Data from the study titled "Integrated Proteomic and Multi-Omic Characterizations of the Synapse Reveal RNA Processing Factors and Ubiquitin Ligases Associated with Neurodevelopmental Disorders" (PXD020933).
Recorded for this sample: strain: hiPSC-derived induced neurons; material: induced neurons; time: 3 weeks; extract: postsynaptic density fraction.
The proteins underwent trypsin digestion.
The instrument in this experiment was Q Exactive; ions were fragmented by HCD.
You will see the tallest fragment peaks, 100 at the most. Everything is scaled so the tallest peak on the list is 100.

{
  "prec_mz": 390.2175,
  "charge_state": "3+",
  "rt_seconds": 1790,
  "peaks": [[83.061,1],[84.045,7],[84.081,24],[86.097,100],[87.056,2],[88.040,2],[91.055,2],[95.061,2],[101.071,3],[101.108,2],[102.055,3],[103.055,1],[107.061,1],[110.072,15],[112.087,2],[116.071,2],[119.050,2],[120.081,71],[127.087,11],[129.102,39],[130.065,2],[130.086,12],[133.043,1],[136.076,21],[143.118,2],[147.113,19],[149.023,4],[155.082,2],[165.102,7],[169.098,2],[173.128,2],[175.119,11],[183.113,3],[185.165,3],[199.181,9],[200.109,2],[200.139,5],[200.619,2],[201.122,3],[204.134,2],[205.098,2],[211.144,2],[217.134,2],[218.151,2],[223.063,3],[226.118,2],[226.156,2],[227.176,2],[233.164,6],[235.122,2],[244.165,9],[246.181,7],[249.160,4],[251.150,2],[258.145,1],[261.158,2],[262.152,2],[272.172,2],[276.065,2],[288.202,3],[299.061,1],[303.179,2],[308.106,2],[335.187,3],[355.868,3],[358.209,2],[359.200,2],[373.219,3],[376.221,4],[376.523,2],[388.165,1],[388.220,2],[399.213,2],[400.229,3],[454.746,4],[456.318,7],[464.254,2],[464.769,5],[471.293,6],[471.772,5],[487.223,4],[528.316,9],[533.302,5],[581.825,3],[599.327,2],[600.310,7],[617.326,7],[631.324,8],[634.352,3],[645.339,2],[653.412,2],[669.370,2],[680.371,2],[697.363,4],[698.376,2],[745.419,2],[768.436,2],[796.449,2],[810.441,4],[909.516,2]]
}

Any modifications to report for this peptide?
None to report.

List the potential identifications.
FLYKGEGLNK, 99%

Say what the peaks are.
84.045  immonium E-H2O
84.081  immonium K-NH3
86.097  immonium L/I
87.056  immonium N
101.108  immonium K
102.055  immonium E
120.081  immonium F
129.102  y1-H2O
130.086  y1-NH3
136.076  immonium Y
147.113  y1
233.164  a2
261.158  b2
373.219  y7 2+
454.746  b8 2+
617.326  y6
745.419  y7

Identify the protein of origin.
Cytohesin-1 (CYTH1, Q15438, Homo sapiens), residues 100 to 109 (other genes whose proteins hold it: 7).